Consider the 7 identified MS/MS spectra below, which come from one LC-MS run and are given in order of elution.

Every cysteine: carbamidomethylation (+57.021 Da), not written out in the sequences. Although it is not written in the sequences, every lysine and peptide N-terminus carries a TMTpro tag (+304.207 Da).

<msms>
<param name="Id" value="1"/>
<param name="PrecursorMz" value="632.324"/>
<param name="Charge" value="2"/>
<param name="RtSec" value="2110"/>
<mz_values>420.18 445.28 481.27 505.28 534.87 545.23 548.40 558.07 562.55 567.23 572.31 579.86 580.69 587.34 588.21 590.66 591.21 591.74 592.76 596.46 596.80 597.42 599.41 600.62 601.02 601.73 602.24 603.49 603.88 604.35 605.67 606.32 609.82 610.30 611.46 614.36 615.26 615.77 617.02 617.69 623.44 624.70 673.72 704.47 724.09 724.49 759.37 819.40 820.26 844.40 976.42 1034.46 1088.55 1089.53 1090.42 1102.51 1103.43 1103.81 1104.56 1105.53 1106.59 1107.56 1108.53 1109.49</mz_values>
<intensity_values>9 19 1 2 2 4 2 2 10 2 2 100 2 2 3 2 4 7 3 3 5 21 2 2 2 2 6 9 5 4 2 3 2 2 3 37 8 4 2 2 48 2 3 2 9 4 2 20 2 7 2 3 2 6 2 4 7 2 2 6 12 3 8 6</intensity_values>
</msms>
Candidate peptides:
1. DFHDAAQR (prob. 95%)
Calculated monoisotopic mass: 1262.6328 Da
Intensity explained: 25%
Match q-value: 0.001
Precursor neutral mass: 1262.633 Da
Order not fixed by the main ion series: A5-Q7
Fragment ions: 420.18 [b_1], 445.28 [y_4], 567.23 [b_2], 623.44 [prec-H2O^2], 704.47 [b_3], 819.40 [b_4], 820.26 [b_4 M+1], 844.40 [y_7], 1089.53 [b_7], 1090.42 [b_7 M+1]

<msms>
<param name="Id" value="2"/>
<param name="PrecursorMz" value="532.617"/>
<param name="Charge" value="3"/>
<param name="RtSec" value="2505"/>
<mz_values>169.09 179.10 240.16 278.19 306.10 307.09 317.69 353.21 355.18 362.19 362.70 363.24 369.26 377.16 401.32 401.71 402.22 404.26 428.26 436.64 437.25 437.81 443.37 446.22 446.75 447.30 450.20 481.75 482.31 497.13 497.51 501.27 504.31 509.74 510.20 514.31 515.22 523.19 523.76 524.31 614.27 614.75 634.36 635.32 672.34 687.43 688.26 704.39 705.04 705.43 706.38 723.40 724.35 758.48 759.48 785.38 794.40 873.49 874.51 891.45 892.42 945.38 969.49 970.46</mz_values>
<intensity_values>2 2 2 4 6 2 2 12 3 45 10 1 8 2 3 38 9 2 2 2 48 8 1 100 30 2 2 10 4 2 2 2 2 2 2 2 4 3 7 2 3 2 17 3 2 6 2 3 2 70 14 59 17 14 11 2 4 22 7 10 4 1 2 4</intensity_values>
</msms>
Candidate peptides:
1. EAEAPAPEQPPR (prob. 99%)
Calculated monoisotopic mass: 1594.8276 Da
Intensity explained: 74%
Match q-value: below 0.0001
Precursor neutral mass: 1594.829 Da
Order not fixed by the main ion series: E1-E3, E8-Q9, P10-R12
Fragment ions: 353.21 [y_6-H2O^2 or b_4^2], 362.19 [y_6^2], 369.26 [y_3], 401.71 [b_5^2], 428.26 [b_6-H2O^2], 437.25 [b_6^2], 446.22 [y_8^2], 481.75 [y_9^2], 614.27 [b_9^2], 634.36 [b_3], 635.32 [b_3 M+1], 687.43 [b_4-H2O], 688.26 [b_4-H2O M+1], 705.43 [b_4], 706.38 [b_4 M+1], 723.40 [y_6], 724.35 [y_6 M+1], 794.40 [y_7], 873.49 [b_6], 891.45 [y_8], 892.42 [y_8 M+1], 970.46 [b_7]

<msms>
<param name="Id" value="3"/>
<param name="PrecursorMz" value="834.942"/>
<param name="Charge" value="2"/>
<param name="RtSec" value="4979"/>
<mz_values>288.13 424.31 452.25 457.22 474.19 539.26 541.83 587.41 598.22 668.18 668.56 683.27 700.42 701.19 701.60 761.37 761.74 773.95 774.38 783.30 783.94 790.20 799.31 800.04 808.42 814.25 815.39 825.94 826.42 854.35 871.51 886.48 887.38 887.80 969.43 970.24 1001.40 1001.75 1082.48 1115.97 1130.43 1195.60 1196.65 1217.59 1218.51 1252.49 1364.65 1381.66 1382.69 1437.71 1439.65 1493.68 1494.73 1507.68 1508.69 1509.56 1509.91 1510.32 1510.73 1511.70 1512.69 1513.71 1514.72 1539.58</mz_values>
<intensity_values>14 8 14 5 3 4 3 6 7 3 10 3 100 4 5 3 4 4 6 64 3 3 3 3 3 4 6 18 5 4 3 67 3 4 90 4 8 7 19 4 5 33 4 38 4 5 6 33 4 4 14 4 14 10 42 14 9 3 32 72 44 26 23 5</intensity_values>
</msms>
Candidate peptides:
1. FSEDADLIGELR (prob. 99%)
Calculated monoisotopic mass: 1667.8691 Da
Intensity explained: 60%
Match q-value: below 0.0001
Precursor neutral mass: 1667.869 Da
Order not fixed by the main ion series: none
Fragment ions: 288.13 [y_2], 424.31 [a_1], 452.25 [b_1], 457.22 [y_4-NH3], 474.19 [y_4], 539.26 [b_2], 587.41 [y_5], 700.42 [y_6], 783.30 [b_4], 815.39 [y_7], 825.94 [prec-H2O^2], 854.35 [b_5], 886.48 [y_8], 887.38 [y_8 M+1], 969.43 [b_6], 970.24 [b_6 M+1], 1001.40 [y_9], 1082.48 [b_7], 1130.43 [y_10], 1195.60 [b_8], 1196.65 [b_8 M+1], 1217.59 [y_11], 1218.51 [y_11 M+1], 1252.49 [b_9], 1364.65 [b_10-NH3], 1381.66 [b_10], 1382.69 [b_10 M+1], 1494.73 [b_11]

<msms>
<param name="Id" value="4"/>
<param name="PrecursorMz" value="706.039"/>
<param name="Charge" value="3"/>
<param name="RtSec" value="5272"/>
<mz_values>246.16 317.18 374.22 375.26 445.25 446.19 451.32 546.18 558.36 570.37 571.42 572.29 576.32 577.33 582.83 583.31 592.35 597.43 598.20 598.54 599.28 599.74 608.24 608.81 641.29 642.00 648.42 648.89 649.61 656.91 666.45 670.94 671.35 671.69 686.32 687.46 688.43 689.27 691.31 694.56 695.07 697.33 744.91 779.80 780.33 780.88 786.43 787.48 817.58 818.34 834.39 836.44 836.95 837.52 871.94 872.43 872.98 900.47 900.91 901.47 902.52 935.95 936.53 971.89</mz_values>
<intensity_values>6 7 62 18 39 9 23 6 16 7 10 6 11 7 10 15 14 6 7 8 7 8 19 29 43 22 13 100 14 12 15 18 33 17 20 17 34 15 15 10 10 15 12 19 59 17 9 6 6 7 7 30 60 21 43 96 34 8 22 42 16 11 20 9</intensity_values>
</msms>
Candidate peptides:
1. VGDPLDPATEMGALAGAAR (prob. 90%)
Calculated monoisotopic mass: 2115.0955 Da
Intensity explained: 42%
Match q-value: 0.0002
Precursor neutral mass: 2115.095 Da
Order not fixed by the main ion series: V1-D3, P4-L5, P7-E10, G12-A13, A18-R19
Fragment ions: 246.16 [y_2], 317.18 [y_3], 374.22 [y_4], 375.26 [y_4 M+1], 445.25 [y_5], 446.19 [y_5 M+1], 558.36 [y_6], 576.32 [b_3], 599.28 [y_13-H2O^2], 608.81 [y_13^2], 641.29 [b_10-H2O^2], 686.32 [y_8], 780.33 [b_13^2], 786.43 [b_5], 817.58 [y_9], 836.44 [b_14^2], 872.43 [b_15^2], 900.91 [b_16^2], 901.47 [b_6], 902.52 [b_6 M+1], 935.95 [b_17^2]

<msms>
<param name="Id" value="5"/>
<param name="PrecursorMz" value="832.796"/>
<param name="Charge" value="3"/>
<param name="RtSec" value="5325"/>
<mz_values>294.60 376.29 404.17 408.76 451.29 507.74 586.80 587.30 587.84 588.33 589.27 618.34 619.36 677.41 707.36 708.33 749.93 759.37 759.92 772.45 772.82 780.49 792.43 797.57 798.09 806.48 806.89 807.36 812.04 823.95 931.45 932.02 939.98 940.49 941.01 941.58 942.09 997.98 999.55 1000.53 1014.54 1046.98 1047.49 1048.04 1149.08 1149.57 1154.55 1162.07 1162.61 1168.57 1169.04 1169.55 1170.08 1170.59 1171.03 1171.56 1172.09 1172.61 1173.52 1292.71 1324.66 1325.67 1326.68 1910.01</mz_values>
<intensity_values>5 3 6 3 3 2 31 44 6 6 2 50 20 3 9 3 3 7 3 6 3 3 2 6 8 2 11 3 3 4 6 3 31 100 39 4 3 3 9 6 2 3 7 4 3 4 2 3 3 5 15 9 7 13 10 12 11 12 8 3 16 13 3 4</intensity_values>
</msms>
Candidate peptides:
1. VVDPLGNPIDGLGEIDTVGRR (prob. 90%)
Calculated monoisotopic mass: 2495.3668 Da
Intensity explained: 50%
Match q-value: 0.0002
Precursor neutral mass: 2495.366 Da
Order not fixed by the main ion series: V2-D3, P4-G6, P8-D10, G11-E14, I15-D16, T17-R21
Fragment ions: 294.60 [y_5^2], 376.29 [a_1], 404.17 [b_1], 408.76 [y_7^2], 587.30 [y_11^2], 618.34 [b_3], 619.36 [b_3 M+1], 797.57 [y_15-H2O^2], 806.89 [y_15^2], 940.49 [y_18^2], 999.55 [b_7], 1000.53 [b_7 M+1], 1046.98 [y_20^2], 1172.61 [y_11], 1173.52 [y_11 M+1], 1324.66 [b_10], 1325.67 [b_10 M+1]

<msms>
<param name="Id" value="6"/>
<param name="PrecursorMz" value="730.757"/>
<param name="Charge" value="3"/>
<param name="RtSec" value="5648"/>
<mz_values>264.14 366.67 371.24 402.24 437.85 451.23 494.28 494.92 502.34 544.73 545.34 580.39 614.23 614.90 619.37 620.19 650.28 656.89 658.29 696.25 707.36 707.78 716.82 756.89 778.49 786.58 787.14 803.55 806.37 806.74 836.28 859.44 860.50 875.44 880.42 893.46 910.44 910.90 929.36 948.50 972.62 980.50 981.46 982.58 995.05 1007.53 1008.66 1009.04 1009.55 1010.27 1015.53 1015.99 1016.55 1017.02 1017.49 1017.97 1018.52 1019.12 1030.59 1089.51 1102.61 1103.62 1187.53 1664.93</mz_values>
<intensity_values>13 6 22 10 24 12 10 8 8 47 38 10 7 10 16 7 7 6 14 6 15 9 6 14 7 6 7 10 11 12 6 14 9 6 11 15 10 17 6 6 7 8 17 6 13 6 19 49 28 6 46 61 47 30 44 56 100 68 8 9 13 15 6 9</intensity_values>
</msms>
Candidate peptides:
1. QSVLAALDVLGYERPVR (prob. 90%)
Calculated monoisotopic mass: 2189.2493 Da
Intensity explained: 26%
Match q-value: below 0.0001
Precursor neutral mass: 2189.249 Da
Order not fixed by the main ion series: Q1-S2, L4-A5, V9-L10, G11-E13, P15-V16
Fragment ions: 264.14 [y_4^2], 371.24 [y_3], 402.24 [y_10^3 or b_5^2], 437.85 [b_6^2], 494.28 [b_7^2], 502.34 [b_2-H2O], 544.73 [y_9^2], 619.37 [b_3], 620.19 [b_3 M+1], 658.29 [b_10^2], 803.55 [b_5], 836.28 [y_15^2], 859.44 [y_7-NH3], 860.50 [y_7-NH3 M+1], 910.90 [b_14^2], 972.62 [y_8-NH3], 1009.04 [b_16^2], 1102.61 [b_8]

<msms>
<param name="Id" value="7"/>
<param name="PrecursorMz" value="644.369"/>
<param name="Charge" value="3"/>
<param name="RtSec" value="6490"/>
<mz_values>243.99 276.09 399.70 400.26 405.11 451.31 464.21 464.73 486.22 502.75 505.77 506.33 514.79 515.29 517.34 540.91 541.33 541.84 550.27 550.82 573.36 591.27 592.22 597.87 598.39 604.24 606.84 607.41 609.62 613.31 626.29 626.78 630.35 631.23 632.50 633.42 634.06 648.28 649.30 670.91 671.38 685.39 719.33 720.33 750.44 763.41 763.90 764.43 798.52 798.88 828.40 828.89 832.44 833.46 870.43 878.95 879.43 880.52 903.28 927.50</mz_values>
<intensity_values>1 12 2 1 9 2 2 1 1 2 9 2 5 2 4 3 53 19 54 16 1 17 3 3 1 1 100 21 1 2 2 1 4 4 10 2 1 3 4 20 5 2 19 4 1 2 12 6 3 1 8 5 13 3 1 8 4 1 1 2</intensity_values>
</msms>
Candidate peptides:
1. LVPAIETALAGWETR (prob. 90%)
Calculated monoisotopic mass: 1930.0849 Da
Intensity explained: 73%
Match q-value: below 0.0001
Precursor neutral mass: 1930.085 Da
Order not fixed by the main ion series: L1-V2, P3-I5
Fragment ions: 276.09 [y_2], 405.11 [y_3], 505.77 [b_7-H2O^2], 514.79 [b_7^2], 517.34 [b_2], 541.33 [b_8-H2O^2], 550.27 [b_8^2], 591.27 [y_4], 592.22 [y_4 M+1], 597.87 [b_9-H2O^2], 606.84 [b_9^2], 630.35 [y_5-H2O], 648.28 [y_5], 670.91 [b_11^2], 719.33 [y_6], 720.33 [y_6 M+1], 763.90 [b_12^2], 798.52 [b_5], 828.40 [b_13^2], 832.44 [y_7], 833.46 [y_7 M+1], 878.95 [b_14^2], 927.50 [b_6]

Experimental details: This sample is of Streptomyces formicae origin. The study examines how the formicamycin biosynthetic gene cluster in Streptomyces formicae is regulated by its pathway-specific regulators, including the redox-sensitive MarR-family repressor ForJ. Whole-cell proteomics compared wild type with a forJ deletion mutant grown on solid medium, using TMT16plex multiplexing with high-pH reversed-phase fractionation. The sample: material: whole-cell biomass; medium: SFM agar; time: 5 days growth. The digest was prepared with trypsin. Fragmentation was carried out by CID, with Orbitrap Eclipse as the instrument. MS2 resolution: low (0.5 m/z tolerance).